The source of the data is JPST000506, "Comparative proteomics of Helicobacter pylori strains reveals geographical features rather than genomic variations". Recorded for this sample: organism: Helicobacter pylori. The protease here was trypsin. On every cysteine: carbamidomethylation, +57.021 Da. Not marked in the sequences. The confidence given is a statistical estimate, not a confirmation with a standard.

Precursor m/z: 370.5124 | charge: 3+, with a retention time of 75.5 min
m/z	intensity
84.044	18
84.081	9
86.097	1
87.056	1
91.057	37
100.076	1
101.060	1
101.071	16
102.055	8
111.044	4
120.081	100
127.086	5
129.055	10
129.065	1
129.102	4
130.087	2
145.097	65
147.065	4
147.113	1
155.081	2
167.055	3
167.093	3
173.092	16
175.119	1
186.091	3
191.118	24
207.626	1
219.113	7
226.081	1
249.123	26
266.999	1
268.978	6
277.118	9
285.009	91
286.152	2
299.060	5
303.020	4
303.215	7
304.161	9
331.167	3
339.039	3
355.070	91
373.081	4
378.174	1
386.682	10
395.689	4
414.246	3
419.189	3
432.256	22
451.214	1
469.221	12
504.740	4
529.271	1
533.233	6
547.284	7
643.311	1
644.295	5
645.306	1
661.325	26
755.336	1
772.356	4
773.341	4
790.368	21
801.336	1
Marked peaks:
ion	m/z
y1 +K	147.113
y2 +R	303.215
y3 +E	432.256
y4 +D	547.284
y5 +N	661.325
y5++	331.167
y6 +E	790.368
y6++	395.689
y7++ +F	469.221
y8++ +A	504.740
b2 +TA	173.092
y1-H2O	129.102
y1-NH3	130.087
y3-H2O	414.246
y3-H2O++	207.626
y4-H2O	529.271
y5-H2O	643.311
y5-NH3	644.295
y6-H2O	772.356
y6-NH3	773.341
y6-H2O++	386.682
b2-H2O	155.081
a2	145.097
AF-CO internal	191.118
AF internal	219.113
FE-CO internal	249.123
FE internal	277.118
ER internal	286.152
immonium E-H2O	84.044
immonium K-NH3	84.081
immonium N	87.056
immonium E	102.055
immonium F	120.081
Candidate: TAFENDERK - confident, 99%
Mods: none
Elemental formula: C46H72N14O18
Error: +0.4 ppm
Share of listed intensity explained: 57%
Protein's organism: Helicobacter pylori
Observed mass: 1108.515 Da
Order not fixed by the main ion series: none